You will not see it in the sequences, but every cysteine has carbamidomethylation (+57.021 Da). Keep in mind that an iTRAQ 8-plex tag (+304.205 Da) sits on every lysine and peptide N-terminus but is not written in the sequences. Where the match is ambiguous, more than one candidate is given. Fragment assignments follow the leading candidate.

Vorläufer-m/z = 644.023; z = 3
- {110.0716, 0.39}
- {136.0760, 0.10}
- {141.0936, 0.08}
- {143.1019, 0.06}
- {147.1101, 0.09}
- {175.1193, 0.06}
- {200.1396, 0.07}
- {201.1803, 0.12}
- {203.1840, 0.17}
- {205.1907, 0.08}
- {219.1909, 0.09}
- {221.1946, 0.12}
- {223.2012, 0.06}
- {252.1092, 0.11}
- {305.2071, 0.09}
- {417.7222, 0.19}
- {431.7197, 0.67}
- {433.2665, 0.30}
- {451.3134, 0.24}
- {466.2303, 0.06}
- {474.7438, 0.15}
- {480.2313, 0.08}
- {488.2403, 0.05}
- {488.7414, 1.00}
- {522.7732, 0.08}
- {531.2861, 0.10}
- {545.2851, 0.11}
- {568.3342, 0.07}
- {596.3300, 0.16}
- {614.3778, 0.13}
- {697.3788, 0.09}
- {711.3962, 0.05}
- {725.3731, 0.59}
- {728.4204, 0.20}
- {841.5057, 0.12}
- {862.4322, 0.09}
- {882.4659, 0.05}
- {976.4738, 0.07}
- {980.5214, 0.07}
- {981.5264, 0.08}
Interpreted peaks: [(451.31, "y1"), (614.38, "y2"), (728.42, "y3"), (841.51, "y4"), (433.27, "b1"), (596.33, "b2"), (725.37, "b3"), (862.43, "b4"), (431.72, "b4 2+"), (976.47, "b5"), (488.74, "b5 2+"), (545.29, "b6 2+"), (711.40, "y3-NH3"), (480.23, "b5-NH3 2+"), (568.33, "a2"), (697.38, "a3"), (252.11, "int HN"), (110.07, "immonium H"), (136.08, "immonium Y")]
Best match: QYEHNIINYK [99%]
Modifications: only the fixed ones | Molecular formula: C74[13C]14H136N22[15N]2O24 | Calculated mass: 1929.0570 Da | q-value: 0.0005 | Source protein: Actinin alpha 2 (ACTN2, A0A8D1QD64) | Position in protein: 680-689 | Species: Sus scrofa | Neutral mass: 1929.047 Da | Order not shown by the fragments: none

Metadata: Species: Sus scrofa domesticus. Digestion: trypsin. Run on Orbitrap Fusion, fragmented with HCD.